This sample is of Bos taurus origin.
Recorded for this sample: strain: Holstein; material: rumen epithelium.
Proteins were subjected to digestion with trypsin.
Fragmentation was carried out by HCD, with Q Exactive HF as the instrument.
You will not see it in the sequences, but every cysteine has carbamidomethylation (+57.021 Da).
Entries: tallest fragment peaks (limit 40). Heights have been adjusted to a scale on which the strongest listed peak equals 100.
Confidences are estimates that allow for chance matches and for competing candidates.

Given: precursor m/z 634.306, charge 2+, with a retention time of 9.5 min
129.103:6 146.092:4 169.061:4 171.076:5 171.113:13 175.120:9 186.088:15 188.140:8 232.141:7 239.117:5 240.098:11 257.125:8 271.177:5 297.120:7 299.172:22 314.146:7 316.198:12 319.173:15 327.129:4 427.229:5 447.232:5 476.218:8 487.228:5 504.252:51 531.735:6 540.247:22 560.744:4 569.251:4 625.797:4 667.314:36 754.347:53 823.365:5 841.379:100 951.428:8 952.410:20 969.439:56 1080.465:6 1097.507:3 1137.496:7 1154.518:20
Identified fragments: b(2) = 171.113 | y(1) = 175.120 | internal GQ = 186.088 | y(2) = 232.141 | internal QQ = 257.125 | a(3) = 271.177 | b(3) = 299.172 | internal GQQ = 314.146 | y(3) = 319.173 | b(4) = 427.229 | y(4) = 447.232 | y(9)-H2O^2 = 476.218 | y(5)-NH3 = 487.228 | y(5) = 504.252 | y(10)-H2O^2 = 540.247 | y(11)-NH3^2 = 569.251 | prec-NH3^2 = 625.797 | y(6) = 667.314 | y(7) = 754.347 | y(8)-H2O = 823.365 | y(8) = 841.379 | y(9)-H2O = 951.428 | y(9)-NH3 = 952.410 | y(9) = 969.439 | y(10)-NH3 = 1080.465 | y(10) = 1097.507 | y(11)-NH3 = 1137.496 | y(11) = 1154.518
Top candidate: LGQQSSYGQSGR
Probability: 99%
Modifications: none
Matched intensity: 87%
Bonds covered: 11 of 11
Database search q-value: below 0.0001
Organism: Bos taurus
Precursor neutral mass: 1266.597 Da
Order not fixed by the main ion series: none